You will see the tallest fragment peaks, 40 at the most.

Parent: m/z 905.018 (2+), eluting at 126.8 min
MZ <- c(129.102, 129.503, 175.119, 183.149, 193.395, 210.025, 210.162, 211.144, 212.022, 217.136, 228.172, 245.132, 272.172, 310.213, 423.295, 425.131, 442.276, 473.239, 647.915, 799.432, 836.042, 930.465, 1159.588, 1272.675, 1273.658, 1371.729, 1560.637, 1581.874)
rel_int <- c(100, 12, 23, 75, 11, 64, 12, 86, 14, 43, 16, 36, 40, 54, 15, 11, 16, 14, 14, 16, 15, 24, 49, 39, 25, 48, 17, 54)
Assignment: KVPIVLTQMDELGIPR (confident)
Modifications: none | Molecular formula: C81H141N21O23S | Backbone bonds with an ion: 9 of 15 | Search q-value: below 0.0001 | Protein match: Pentacotripeptide-repeat region of PRORP domain-containing protein (LtaPh_2904451, A0A640KL19) | Taxon: Leishmania tarentolae | Measured neutral mass: 1808.021 Da | Residues whose order the peaks leave open: K1-V2, P3-I4, T7-Q8, D10-L12, G13-I14
Peaks accounted for:
175.119: y1
210.162: b2-H2O
211.144: b2-NH3
228.172: b2
272.172: y2
310.213: internal-VPI
423.295: internal-PIVL
442.276: y4
799.432: y7
930.465: y8
1159.588: y10
1272.675: y11
1371.729: y12
1581.874: y14

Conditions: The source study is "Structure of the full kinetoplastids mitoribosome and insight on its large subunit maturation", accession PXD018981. The study covers Leishmania tarentolae and Trypanosoma cruzi cruzi. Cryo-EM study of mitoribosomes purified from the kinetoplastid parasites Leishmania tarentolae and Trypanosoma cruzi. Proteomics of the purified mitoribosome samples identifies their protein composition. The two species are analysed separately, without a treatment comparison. The peptides come from proteins digested with trypsin. The instrument was Q Exactive, and the fragmentation method was HCD.